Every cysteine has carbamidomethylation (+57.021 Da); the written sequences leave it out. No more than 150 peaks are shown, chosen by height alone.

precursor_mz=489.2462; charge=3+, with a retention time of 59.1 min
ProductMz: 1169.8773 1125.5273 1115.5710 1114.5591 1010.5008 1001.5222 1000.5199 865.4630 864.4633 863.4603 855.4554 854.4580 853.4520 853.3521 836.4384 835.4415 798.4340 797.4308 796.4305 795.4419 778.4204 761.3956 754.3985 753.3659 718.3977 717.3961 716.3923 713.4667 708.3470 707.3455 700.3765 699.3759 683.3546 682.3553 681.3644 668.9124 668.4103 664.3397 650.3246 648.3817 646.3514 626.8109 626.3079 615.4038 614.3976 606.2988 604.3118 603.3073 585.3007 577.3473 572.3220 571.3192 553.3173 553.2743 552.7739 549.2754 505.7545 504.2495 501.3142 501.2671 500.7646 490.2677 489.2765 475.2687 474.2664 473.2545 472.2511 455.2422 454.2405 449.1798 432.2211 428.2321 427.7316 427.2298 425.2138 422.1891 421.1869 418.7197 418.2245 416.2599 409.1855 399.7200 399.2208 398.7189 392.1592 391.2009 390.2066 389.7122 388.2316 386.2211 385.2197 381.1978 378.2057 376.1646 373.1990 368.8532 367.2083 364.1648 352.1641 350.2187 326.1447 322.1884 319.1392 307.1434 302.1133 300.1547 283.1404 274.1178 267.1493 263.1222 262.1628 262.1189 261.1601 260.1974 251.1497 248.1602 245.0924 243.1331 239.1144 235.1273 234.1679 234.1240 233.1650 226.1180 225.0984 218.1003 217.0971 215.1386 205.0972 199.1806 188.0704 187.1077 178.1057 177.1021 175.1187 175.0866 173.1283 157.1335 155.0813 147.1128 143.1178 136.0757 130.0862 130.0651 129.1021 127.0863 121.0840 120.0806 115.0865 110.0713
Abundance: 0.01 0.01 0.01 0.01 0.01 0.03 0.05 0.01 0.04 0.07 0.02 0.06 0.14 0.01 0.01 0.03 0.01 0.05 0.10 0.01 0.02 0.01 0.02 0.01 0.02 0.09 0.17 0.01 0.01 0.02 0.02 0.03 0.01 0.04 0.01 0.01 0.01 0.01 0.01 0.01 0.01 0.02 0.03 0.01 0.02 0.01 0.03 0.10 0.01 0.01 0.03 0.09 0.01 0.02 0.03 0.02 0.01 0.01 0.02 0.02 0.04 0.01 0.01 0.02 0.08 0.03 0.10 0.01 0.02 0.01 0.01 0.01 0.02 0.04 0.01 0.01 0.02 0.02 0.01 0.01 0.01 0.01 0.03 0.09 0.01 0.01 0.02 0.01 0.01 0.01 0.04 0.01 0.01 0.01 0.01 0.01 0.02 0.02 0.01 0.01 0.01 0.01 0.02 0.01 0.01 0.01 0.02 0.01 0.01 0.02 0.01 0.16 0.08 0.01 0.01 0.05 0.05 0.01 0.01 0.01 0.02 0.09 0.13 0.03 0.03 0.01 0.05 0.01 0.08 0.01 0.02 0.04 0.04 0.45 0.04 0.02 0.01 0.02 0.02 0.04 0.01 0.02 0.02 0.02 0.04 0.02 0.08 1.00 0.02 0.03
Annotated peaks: 147.1128 = y1; 248.1602 = y2; 385.2197 = y3; 472.2511 = y4; 571.3192 = y5; 699.3759 = y6; 796.4305 = y7; 398.7189 = y7++; 853.4520 = y8; 427.2298 = y8++; 1000.5199 = y9; 500.7646 = y9++; 1114.5591 = y10; 205.0972 = b2; 352.1641 = b3; 129.1021 = y1-H2O; 130.0862 = y1-NH3; 367.2083 = y3-H2O; 454.2405 = y4-H2O; 681.3644 = y6-H2O; 682.3553 = y6-NH3; 778.4204 = y7-H2O; 389.7122 = y7-H2O++; 390.2066 = y7-NH3++; 835.4415 = y8-H2O; 418.2245 = y8-H2O++; 418.7197 = y8-NH3++; 549.2754 = y10-NH3++; 449.1798 = b4-NH3; 177.1021 = a2; 127.0863 = internal-GP-CO; 155.0813 = internal-GP; 187.1077 = internal-VS; 225.0984 = internal-SH; 226.1180 = internal-PQ; 234.1240 = internal-FN-CO; 239.1144 = internal-HT; 262.1189 = internal-FN; 283.1404 = internal-GPQ; 319.1392 = internal-NFG; 326.1447 = internal-SHT; 409.1855 = internal-FFN; 425.2138 = internal-VSHT; 650.3246 = internal-PQVSHT; 110.0713 = immonium H; 120.0806 = immonium F; 121.0840 = immonium F 13C; 178.1057 = a2 13C; 235.1273 = internal-FN-CO 13C; 263.1222 = internal-FN 13C; 386.2211 = y3 13C; 399.2208 = y7++ 13C; 399.7200 = y7++ 13C2; 427.7316 = y8++ 13C; 428.2321 = y8++ 13C2; 455.2422 = y4-H2O 13C; 473.2545 = y4 13C; 501.2671 = y9++ 13C; 572.3220 = y5 13C; 683.3546 = y6-NH3 13C; 700.3765 = y6 13C; 797.4308 = y7 13C; 798.4340 = y7 13C2; 836.4384 = y8-H2O 13C; 854.4580 = y8 13C; 855.4554 = y8 13C2; 1001.5222 = y9 13C; 1115.5710 = y10 13C
Putative IDs: {"GFFNFGPQVSHTK": "99%"}
Monoisotopic mass: 1464.7150 Da
Share of listed intensity explained: 67%
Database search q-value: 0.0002
Probably co-isolated: MQRLPQVLINVR, charge 3, m/z 489.63; its peaks: 175.1187 = y1; 388.2316 = y3; 501.3142 = y4; 614.3976 = y5; 713.4667 = y6; 754.3985 = b6

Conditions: The sample was digested using trypsin. The fragmentation method was HCD, and the measurements were made on Orbitrap Exploris 480.